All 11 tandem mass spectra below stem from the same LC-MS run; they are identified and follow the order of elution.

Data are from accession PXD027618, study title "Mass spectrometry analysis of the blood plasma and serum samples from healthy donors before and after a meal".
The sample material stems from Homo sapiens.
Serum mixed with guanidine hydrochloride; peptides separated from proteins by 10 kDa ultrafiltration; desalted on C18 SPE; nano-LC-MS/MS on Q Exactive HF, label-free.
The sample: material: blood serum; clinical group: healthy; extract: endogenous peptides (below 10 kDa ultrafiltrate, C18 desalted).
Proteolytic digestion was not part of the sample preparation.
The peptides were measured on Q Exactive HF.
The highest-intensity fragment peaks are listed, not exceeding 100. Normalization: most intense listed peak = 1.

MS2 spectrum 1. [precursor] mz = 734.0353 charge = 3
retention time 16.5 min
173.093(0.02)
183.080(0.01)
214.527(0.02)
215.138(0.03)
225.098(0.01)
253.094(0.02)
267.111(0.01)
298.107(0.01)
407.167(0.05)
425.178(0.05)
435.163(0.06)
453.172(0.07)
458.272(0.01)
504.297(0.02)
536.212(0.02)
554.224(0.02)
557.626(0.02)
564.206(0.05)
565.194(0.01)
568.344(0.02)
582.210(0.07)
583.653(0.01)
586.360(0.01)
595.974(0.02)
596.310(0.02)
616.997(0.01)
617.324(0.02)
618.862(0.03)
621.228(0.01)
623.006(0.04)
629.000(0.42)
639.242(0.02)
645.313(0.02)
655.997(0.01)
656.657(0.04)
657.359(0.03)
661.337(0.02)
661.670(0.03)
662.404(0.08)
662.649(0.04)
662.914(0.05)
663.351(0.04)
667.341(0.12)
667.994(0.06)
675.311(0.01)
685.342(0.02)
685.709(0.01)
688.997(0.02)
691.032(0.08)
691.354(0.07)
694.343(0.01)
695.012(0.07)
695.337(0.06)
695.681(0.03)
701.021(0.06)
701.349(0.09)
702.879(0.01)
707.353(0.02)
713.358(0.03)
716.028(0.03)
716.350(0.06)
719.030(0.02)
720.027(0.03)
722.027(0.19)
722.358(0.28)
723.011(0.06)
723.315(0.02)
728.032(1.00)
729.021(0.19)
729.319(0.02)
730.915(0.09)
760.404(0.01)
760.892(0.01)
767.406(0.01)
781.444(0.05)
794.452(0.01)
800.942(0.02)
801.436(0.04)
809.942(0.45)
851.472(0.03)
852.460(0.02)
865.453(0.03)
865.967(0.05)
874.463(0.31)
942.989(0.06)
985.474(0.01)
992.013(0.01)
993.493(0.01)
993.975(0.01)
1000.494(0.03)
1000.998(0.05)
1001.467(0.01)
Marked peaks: 215.138: y2+ +PV; 458.272: y4+ +SR; 586.360: y5+ +K; 794.452: y7+ +HA; 851.472: y8+ +G; 504.297: y9++ +R; 568.344: y10++ +K; 618.862: y11++ +T; 730.915: y13++ +HS; 781.444: y14++ +T; 809.942: y15++ +G; 874.463: y16++ +E; 942.989: y17++ +H; 629.000: y17+++; 1000.494: y18++ +D; 667.341: y18+++; 453.172: b4+; 582.210: b5+ +E; 639.242: b6+ +G; 675.311: b12++; 993.493: b18++; 800.942: y15-H2O++; 801.436: y15-NH3++; 865.453: y16-H2O++; 865.967: y16-NH3++; 992.013: y18-NH3++; 183.080: b2-H2O+; 298.107: b3-H2O+; 435.163: b4-H2O+; 564.206: b5-H2O+; 621.228: b6-H2O+; 173.093: a2+; 425.178: a4+; 728.032: prec-H2O+++; 225.098: HS internal; 1000.998: y18++ isotope
Likeliest peptide: EADHEGTHSTKRGHAKSRPV (near certain)
Mods: none
Molecular formula: C90H146N34O31
Error: -2.4 ppm
Intensity explained: 60%
Bonds covered: 14 of 19
Source protein: Fibrinogen alpha chain (FGA, P02671)
Protein positions: 610-629
Taxon: Homo sapiens
Measured neutral mass: 2199.084 Da

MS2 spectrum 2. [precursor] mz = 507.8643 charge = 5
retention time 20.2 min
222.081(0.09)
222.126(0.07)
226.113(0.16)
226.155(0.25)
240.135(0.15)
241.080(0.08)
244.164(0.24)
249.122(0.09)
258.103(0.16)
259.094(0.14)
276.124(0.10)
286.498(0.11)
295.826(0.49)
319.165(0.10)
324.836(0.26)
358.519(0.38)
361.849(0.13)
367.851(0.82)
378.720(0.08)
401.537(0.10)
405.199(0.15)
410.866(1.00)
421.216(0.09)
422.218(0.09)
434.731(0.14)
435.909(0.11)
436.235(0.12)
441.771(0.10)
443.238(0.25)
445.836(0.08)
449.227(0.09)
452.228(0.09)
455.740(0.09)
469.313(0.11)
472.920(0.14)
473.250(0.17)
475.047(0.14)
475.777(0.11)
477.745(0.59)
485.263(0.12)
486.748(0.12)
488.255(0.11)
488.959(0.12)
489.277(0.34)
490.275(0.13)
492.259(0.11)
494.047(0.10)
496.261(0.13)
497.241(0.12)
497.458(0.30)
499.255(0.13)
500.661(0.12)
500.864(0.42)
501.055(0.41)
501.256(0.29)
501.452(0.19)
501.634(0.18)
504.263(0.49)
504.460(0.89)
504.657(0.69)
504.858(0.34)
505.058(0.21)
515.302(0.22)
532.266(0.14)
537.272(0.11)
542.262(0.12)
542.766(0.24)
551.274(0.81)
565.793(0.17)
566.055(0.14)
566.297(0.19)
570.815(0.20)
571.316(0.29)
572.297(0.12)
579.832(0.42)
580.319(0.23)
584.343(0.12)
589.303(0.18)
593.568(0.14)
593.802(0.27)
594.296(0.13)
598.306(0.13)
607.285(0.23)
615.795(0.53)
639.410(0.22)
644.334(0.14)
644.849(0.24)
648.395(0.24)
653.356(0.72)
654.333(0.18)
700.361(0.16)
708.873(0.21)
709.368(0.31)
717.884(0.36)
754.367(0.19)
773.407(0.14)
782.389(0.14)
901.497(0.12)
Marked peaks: 276.124: y2+ +QE; 532.266: y4+ +KQ; 901.497: y7+ +LKQ; 515.302: y8++ +K; 579.832: y9++ +E; 653.356: y10++ +F; 435.909: y10+++; 717.884: y11++ +E; 782.389: y12++ +E; 469.313: b3+ +RRR; 378.720: b6++ +GET; 443.238: b7++ +E; 295.826: b7+++; 486.748: b8++ +S; 324.836: b8+++; 551.274: b9++ +E; 367.851: b9+++; 615.795: b10++ +E; 410.866: b10+++; 258.103: y2-H2O+; 259.094: y2-NH3+; 570.815: y9-H2O++; 571.316: y9-NH3++; 644.849: y10-NH3++; 708.873: y11-H2O++; 709.368: y11-NH3++; 773.407: y12-H2O++; 226.155: b3-H2O++; 434.731: b7-NH3++; 477.745: b8-H2O++; 542.262: b9-H2O++; 542.766: b9-NH3++; 607.285: b10-NH3++; 504.263: prec-H2O^5; 504.460: prec-NH3^5; 504.657: prec-NH3^5 isotope; 504.858: prec-NH3^5 2nd isotope; 505.058: prec-NH3^5 3rd isotope
Likeliest peptide: RRRGETESEEFEKLKQKQQE (near certain)
Mods: none
Molecular formula: C105H175N35O38
Error: +0.5 ppm
Intensity explained: 57%
Bonds covered: 11 of 19
Source protein: Caldesmon (CALD1, Q05682)
Protein positions: 541-560
Taxon: Homo sapiens
Measured neutral mass: 2534.285 Da

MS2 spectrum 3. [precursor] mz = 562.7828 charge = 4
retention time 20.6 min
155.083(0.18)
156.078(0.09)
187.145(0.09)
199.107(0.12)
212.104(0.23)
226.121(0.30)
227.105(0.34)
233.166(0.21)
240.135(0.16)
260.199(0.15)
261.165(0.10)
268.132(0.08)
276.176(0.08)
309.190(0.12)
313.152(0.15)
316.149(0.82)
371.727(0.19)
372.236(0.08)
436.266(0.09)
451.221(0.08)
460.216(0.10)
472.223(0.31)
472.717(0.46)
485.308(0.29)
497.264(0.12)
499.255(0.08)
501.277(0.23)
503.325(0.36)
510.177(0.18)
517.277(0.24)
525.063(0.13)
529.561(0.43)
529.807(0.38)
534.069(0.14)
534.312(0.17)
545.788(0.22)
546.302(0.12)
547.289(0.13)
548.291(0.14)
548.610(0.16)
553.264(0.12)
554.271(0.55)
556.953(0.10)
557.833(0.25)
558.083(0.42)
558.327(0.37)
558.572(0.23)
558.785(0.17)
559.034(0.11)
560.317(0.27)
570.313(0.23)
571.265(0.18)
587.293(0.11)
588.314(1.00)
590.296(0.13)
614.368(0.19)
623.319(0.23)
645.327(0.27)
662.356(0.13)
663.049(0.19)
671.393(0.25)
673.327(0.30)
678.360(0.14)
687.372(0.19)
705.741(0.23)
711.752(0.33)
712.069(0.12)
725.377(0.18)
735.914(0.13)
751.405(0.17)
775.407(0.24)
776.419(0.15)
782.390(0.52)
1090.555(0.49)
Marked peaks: 316.149: y3+ +PEA; 227.105: y4++ +H; 623.319: y6+ +LG; 751.405: y7+ +K; 497.264: y9++ +NQ; 1090.555: y10+ +P; 545.788: y10++; 782.390: y16++; 554.271: y17+++ +P; 517.277: b5+; 588.314: b6+ +A; 673.327: y13-NH3++; 570.313: b6-H2O+; 571.265: b13-NH3++; 560.317: a6+; 212.104: PGG internal; 226.121: PGA internal; 313.152: SQP internal; 436.266: KLGH internal
Likeliest peptide: KFSPGAPGGSGSQPNQKLGHPEA (very likely)
Mods: none
Molecular formula: C97H150N30O32
Error: -0.5 ppm
Intensity explained: 38%
Bonds covered: 9 of 22
Source protein: Zyxin (ZYX, Q15942)
Protein positions: 279-301
Taxon: Homo sapiens
Measured neutral mass: 2247.102 Da

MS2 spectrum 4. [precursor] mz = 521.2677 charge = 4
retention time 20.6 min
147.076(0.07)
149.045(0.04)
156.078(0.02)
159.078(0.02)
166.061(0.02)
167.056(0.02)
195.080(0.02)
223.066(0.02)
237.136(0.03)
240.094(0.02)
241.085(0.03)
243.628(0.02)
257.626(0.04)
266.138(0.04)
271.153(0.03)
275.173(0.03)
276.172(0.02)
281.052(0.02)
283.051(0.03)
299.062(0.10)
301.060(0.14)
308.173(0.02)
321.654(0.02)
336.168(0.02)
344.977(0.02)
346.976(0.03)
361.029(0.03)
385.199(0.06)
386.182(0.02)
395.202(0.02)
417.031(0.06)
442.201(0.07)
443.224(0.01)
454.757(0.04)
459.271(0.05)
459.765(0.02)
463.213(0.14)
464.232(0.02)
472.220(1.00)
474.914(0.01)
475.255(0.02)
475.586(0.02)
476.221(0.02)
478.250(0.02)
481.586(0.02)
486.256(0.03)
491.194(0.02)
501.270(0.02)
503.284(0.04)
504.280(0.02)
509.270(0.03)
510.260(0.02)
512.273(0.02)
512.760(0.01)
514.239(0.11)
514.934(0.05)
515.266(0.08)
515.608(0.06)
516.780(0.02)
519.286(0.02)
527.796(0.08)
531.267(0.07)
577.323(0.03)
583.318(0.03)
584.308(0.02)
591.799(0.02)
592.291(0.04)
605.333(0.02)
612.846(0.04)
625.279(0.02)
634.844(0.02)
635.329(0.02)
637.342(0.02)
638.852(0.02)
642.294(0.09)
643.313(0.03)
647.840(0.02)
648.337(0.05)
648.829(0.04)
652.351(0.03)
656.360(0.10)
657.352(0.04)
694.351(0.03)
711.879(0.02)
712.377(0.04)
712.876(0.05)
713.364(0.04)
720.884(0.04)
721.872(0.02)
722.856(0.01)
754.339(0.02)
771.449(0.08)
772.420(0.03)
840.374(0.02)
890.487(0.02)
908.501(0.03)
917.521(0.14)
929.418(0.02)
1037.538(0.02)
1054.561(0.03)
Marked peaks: 147.076: y1+ +Q; 275.173: y2+ +K; 917.521: y7+; 459.271: y7++; 1054.561: y8+ +H; 527.796: y8++; 577.323: y9++ +V; 612.846: y10++ +A; 656.360: y11++ +S; 720.884: y12++ +E; 271.153: b2+ +NR; 385.199: b3+ +N; 514.239: b4+ +E; 257.626: b4++; 642.294: b5+ +Q; 321.654: b5++; 929.418: b8+ +ESA; 1037.538: y8-NH3+; 519.286: y8-NH3++; 647.840: y11-NH3++; 711.879: y12-H2O++; 712.377: y12-NH3++; 625.279: b5-NH3+; 840.374: b7-H2O+; 308.173: AVH internal; 712.876: y12-NH3++ isotope
Likeliest peptide: NRNEQESAVHPREIFKQ (near certain)
Mods: none
Molecular formula: C88H140N30O29
Error: +0.7 ppm
Intensity explained: 26%
Bonds covered: 11 of 16
Source protein: Drebrin-like protein (DBNL, Q9UJU6)
Protein positions: 247-263
Taxon: Homo sapiens
Measured neutral mass: 2081.042 Da

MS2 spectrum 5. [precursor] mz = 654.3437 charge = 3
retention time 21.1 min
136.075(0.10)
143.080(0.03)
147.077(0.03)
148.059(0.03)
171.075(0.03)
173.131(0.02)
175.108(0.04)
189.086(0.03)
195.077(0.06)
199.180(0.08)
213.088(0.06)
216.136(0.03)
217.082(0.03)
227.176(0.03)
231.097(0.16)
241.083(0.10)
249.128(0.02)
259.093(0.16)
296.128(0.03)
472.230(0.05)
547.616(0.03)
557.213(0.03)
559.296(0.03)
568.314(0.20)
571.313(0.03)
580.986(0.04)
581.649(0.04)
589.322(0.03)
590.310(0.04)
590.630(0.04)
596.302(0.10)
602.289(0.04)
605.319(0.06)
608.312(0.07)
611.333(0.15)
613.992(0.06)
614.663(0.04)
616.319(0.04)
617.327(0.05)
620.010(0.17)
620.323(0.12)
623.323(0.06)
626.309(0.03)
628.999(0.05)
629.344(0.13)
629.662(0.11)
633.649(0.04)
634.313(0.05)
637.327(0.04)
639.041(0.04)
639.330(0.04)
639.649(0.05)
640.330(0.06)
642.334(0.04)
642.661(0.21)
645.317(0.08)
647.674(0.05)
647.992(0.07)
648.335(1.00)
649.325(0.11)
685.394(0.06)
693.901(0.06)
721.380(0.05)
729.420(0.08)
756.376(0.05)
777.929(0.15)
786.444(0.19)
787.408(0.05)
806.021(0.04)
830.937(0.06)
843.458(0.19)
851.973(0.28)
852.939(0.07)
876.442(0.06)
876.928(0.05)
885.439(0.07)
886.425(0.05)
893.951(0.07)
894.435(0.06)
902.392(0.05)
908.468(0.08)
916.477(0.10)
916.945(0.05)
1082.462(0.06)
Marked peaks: 175.108: y2+ +VG; 693.901: y12++; 729.420: y13++ +A; 786.444: y14++ +N; 851.973: y15++ +M; 568.314: y15+++; 916.477: y16++ +E; 259.093: b2+ +EE; 893.951: b15++; 685.394: y12-NH3++; 777.929: y14-NH3++; 843.458: y15-NH3++; 241.083: b2-H2O+; 557.213: b5-H2O+; 885.439: b15-NH3++; 231.097: a2+; 648.335: prec-H2O+++
Likeliest peptide: EEMNAMLARRRKATQVG (very likely)
Mods: none
Molecular formula: C79H141N29O25S2
Error: -0.1 ppm
Intensity explained: 43%
Bonds covered: 6 of 16
Source protein: Vasodilator-stimulated phosphoprotein (VASP, P50552)
Protein positions: 265-281
Taxon: Homo sapiens
Measured neutral mass: 1960.009 Da

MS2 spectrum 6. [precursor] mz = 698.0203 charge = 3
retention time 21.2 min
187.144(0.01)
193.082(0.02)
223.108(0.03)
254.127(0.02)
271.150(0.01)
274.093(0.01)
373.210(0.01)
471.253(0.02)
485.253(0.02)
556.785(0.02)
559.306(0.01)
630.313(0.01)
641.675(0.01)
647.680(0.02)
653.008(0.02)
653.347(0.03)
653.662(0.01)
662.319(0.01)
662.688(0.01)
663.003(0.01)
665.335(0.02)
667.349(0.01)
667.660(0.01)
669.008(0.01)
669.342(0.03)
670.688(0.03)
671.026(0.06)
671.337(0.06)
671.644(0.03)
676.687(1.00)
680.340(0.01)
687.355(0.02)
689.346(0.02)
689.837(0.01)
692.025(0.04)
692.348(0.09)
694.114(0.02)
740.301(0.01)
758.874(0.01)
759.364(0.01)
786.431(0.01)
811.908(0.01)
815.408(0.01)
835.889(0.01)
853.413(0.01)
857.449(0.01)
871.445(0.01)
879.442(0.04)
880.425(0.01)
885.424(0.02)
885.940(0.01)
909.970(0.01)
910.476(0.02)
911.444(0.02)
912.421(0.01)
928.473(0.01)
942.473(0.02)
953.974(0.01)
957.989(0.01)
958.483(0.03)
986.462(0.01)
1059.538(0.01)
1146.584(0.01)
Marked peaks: 193.082: y2+ +SS; 559.306: y6+; 811.908: y16++; 911.444: y18++ +QA; 271.150: b2+ +NR; 669.342: b7+; 485.253: b10++ +GSR; 254.127: b2-NH3+; 758.874: b14-NH3++; 835.889: b16-NH3++; 885.424: b17-NH3++; 676.687: prec-CH4SO+++; 692.025: prec-H2O+++; 692.348: prec-NH3+++
Likeliest peptide: NRQAGAAGSRM[Oxidation]NFRPGVLSS (very likely)
Mods: oxidation on M11
Molecular formula: C85H142N32O28S
Error: -0.1 ppm
Intensity explained: 60%
Bonds covered: 6 of 19
Source protein: Inter-alpha-trypsin inhibitor heavy chain H4 (ITIH4, Q14624)
Protein positions: 648-667
Taxon: Homo sapiens
Measured neutral mass: 2091.039 Da

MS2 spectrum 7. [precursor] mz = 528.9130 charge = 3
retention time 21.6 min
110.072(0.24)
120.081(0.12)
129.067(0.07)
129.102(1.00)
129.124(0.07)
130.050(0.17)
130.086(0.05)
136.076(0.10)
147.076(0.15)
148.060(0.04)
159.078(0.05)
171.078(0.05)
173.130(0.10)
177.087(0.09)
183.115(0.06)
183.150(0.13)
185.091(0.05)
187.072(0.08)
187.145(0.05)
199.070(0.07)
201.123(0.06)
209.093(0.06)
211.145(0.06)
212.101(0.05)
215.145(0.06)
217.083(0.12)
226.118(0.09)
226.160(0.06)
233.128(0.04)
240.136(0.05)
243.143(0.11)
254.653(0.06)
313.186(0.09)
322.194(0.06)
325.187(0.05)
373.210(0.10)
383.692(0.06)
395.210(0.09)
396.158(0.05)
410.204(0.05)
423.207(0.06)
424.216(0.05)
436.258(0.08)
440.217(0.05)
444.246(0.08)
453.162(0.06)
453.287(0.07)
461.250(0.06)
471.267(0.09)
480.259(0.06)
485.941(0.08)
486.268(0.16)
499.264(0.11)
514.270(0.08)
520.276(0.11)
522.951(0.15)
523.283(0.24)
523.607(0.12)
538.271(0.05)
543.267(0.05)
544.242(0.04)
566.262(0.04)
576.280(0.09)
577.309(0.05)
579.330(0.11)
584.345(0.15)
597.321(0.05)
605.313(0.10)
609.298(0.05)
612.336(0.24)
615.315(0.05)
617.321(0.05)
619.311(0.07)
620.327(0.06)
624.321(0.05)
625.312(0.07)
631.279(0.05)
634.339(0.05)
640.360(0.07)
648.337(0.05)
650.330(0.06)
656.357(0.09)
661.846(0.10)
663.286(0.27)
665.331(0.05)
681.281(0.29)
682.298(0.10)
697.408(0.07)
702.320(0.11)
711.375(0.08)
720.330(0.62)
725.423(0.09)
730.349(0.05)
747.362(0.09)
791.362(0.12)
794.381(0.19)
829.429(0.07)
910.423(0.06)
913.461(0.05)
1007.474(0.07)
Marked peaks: 177.087: y2+ +SA; 461.250: y5+ +RGA; 576.280: y6+ +D; 720.330: y8+ +GS; 791.362: y9+ +A; 396.158: b3+ +EEH; 566.262: b5+ +GI; 681.281: b6+ +D; 794.381: b7+ +L; 159.078: y2-H2O+; 702.320: y8-H2O+; 663.286: b6-H2O+; 110.072: imm(H)
Likeliest peptide: EEHGIDLAGSDRGASA (near certain)
Mods: none
Molecular formula: C63H101N21O27
Error: -0.3 ppm
Intensity explained: 22%
Bonds covered: 8 of 15
Source protein: Tubulin beta-1 chain (TUBB1, Q9H4B7)
Protein positions: 26-41
Taxon: Homo sapiens
Measured neutral mass: 1583.717 Da

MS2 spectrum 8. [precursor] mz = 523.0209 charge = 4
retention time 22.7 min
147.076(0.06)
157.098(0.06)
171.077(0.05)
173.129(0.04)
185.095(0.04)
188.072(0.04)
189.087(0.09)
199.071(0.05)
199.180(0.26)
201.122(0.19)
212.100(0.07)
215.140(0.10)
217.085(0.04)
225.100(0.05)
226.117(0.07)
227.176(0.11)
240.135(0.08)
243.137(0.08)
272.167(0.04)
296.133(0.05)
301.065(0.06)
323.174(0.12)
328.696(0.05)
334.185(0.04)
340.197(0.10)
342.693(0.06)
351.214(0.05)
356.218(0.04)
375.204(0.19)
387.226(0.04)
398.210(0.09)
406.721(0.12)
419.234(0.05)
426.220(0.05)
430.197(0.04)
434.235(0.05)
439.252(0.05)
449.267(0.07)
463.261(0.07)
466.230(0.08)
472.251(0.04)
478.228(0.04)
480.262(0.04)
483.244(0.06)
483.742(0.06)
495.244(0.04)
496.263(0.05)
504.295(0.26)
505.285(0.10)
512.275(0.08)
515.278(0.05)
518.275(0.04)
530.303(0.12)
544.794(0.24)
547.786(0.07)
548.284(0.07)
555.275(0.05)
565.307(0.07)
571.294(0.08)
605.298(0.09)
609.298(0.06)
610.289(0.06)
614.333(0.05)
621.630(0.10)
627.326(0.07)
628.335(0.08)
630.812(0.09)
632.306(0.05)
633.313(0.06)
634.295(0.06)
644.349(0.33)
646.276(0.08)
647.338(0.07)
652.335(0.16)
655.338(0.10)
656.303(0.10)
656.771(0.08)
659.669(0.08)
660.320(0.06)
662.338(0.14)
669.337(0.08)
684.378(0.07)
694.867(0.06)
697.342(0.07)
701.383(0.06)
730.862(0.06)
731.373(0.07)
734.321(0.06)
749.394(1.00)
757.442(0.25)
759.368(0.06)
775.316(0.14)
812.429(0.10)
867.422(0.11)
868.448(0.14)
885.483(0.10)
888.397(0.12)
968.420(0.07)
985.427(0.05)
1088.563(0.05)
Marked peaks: 565.307: y5+; 652.335: y6+ +S; 749.394: y7+ +P; 375.204: y7++; 439.252: y8++ +K; 496.263: y9++ +N; 1088.563: y10+ +P; 544.794: y10++; 630.812: y12++ +GD; 694.867: y13++ +K; 867.422: y16++ +SEE; 621.630: y17+++ +E; 227.176: b2+ +IL; 356.218: b3+ +E; 548.284: y5-NH3+; 731.373: y7-H2O+; 868.448: b8-H2O+; 199.180: a2+; 340.197: PNK internal
Likeliest peptide: ILESEEKGDPNKPSGFRSV (near certain)
Mods: none
Molecular formula: C90H145N25O32
Error: +2.7 ppm
Intensity explained: 32%
Bonds covered: 10 of 18
Source protein: PDZ and LIM domain protein 1 (PDLIM1, O00151)
Protein positions: 222-240
Taxon: Homo sapiens
Measured neutral mass: 2088.054 Da
Likely interfering peptide: FKSHALQLNNRQI (3+, m/z 523.63): 530.303: y4+; 571.294: b5+; 644.349: y5+; 684.378: b6+; 885.483: y7+

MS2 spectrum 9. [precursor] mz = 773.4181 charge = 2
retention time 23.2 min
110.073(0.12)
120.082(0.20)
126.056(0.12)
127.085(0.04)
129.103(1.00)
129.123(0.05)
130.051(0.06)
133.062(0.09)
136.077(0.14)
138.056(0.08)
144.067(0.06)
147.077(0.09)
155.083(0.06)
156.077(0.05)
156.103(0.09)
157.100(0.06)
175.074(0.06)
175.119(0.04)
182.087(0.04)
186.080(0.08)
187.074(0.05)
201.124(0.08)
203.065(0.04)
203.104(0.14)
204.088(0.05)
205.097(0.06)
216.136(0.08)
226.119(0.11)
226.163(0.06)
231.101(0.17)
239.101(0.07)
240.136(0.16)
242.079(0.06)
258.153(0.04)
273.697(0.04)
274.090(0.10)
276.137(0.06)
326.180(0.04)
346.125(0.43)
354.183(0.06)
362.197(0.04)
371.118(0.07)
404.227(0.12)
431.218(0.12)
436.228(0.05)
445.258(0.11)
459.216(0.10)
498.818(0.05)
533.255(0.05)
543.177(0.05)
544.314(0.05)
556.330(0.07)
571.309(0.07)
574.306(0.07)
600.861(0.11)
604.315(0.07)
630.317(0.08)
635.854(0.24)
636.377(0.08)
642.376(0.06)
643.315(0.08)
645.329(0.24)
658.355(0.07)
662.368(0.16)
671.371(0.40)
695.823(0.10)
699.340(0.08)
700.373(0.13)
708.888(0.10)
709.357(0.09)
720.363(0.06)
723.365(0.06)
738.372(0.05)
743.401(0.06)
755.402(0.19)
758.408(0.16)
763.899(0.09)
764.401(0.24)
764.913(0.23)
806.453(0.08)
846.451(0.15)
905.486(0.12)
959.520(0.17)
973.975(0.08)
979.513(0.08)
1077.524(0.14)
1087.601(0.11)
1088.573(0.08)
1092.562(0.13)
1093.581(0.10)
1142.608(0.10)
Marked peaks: 205.097: y1+ +W; 276.137: y2+ +A; 404.227: y3+ +K; 604.315: y5+ +AE; 846.451: y7+ +NK; 959.520: y8+ +L; 544.314: y9++ +K; 600.861: y10++ +I; 231.101: b2+ +TE; 346.125: b3+ +D; 459.216: b4+ +I; 1142.608: b10+; 635.854: b11++ +K; 671.371: b12++ +A; 662.368: b12-H2O++; 203.104: a2+; 431.218: a4+; 764.401: prec-H2O++; 764.913: prec-NH3++
Likeliest peptide: TEDIKLNKAEKAW (near certain)
Mods: none
Molecular formula: C69H112N18O22
Error: +1.2 ppm
Intensity explained: 31%
Bonds covered: 9 of 12
Source protein: Eukaryotic translation initiation factor 4 gamma 1 (EIF4G1, Q04637)
Protein positions: 722-734
Taxon: Homo sapiens
Measured neutral mass: 1544.822 Da

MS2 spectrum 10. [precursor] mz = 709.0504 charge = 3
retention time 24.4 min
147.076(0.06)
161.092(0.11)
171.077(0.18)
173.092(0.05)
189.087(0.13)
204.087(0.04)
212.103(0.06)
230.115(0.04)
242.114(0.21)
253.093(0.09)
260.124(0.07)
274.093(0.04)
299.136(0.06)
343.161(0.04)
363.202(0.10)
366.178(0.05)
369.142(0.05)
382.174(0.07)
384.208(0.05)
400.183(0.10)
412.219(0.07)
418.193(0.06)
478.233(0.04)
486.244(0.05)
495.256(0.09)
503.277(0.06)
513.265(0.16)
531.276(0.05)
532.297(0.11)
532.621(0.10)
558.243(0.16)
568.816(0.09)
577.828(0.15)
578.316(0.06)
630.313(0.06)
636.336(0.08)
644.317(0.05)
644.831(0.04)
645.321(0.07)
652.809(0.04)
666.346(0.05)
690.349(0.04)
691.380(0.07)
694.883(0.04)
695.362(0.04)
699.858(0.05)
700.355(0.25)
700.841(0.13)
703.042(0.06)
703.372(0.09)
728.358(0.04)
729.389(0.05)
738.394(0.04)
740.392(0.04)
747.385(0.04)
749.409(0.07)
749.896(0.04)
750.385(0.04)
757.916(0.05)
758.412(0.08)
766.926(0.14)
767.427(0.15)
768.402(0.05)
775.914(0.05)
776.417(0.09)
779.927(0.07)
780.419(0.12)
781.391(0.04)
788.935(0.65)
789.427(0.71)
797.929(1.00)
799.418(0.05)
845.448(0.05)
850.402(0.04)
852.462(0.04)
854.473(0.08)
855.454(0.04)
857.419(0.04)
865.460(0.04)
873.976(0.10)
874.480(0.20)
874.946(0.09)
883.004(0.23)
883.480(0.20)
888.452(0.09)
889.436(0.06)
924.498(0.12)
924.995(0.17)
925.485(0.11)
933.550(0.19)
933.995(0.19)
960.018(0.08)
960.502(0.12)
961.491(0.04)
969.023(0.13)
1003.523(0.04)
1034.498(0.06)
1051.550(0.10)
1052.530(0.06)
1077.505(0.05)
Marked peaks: 363.202: y3+ +RST; 478.233: y4+ +D; 577.828: y10++; 749.409: y13++ +TLE; 797.929: y14++ +P; 854.473: y15++ +L; 883.004: y16++ +G; 969.023: y18++ +AT; 189.087: b2+ +TS; 260.124: b3+ +A; 418.193: b5+ +TG; 531.276: b6+ +L; 729.389: b8+ +PT; 960.018: b18++; 1003.523: b19++ +S; 568.816: y10-H2O++; 740.392: y13-H2O++; 788.935: y14-H2O++; 789.427: y14-NH3++; 873.976: y16-H2O++; 874.480: y16-NH3++; 924.498: y17-H2O++; 924.995: y17-NH3++; 960.502: y18-NH3++; 171.077: b2-H2O+; 242.114: b3-H2O+; 343.161: b4-H2O+; 400.183: b5-H2O+; 513.265: b6-H2O+; 161.092: a2+; 703.042: prec-H2O+++; 703.372: prec-NH3+++; 173.092: AT internal; 212.103: ATG-H2O internal; 230.115: ATG internal
Likeliest peptide: TSATGLPTLEPAPVRRDRST (near certain)
Mods: none
Molecular formula: C89H153N29O31
Error: +0.3 ppm
Intensity explained: 54%
Bonds covered: 12 of 19
Source protein: cGMP-inhibited 3',5'-cyclic phosphodiesterase 3A (PDE3A, Q14432)
Protein positions: 445-464
Taxon: Homo sapiens
Measured neutral mass: 2124.129 Da

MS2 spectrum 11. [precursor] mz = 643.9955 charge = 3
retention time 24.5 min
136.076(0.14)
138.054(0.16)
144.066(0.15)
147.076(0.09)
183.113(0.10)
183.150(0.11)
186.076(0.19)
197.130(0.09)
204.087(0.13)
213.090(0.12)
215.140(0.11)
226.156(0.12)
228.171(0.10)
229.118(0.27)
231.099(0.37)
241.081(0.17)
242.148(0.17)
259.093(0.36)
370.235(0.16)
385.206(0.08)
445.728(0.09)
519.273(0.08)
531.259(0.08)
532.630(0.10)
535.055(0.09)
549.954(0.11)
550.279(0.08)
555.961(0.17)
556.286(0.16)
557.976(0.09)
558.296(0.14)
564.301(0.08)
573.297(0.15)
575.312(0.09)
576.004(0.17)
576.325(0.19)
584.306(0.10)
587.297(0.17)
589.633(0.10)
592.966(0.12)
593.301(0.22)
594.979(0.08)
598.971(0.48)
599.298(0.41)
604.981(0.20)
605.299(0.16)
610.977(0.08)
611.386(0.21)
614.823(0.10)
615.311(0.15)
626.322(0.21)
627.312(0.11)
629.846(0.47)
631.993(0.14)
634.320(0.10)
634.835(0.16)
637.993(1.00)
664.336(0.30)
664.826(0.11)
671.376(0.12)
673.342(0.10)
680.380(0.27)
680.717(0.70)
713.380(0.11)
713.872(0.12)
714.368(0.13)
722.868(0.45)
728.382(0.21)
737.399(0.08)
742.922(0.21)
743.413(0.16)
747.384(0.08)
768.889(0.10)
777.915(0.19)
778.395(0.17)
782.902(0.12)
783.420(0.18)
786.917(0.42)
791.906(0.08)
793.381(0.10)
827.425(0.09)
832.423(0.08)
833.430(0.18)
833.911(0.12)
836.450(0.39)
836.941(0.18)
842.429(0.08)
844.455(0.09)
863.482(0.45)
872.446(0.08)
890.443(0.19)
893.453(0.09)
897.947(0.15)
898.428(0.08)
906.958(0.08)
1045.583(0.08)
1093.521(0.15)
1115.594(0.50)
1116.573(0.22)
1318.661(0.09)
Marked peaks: 722.868: y12++; 786.917: y13++ +K; 836.450: y14++ +V; 259.093: b2+ +EE; 573.297: b5+ +VKS; 791.906: b13++; 842.429: b14++ +T; 906.958: b15++ +E; 229.118: y2-H2O+; 713.872: y12-H2O++; 777.915: y13-H2O++; 778.395: y13-NH3++; 241.081: b2-H2O+; 782.902: b13-H2O++; 833.430: b14-H2O++; 833.911: b14-NH3++; 897.947: b15-H2O++; 898.428: b15-NH3++; 231.099: a2+; 637.993: prec-H2O+++; 714.368: y12-H2O++ isotope
Likeliest peptide: EEVKSFMDRKKGFTEV (very likely)
Mods: none
Molecular formula: C85H136N22O27S
Error: -1.0 ppm
Intensity explained: 29%
Bonds covered: 7 of 15
Source protein: Caldesmon (CALD1, Q05682)
Protein positions: 476-491
Taxon: Homo sapiens
Measured neutral mass: 1928.965 Da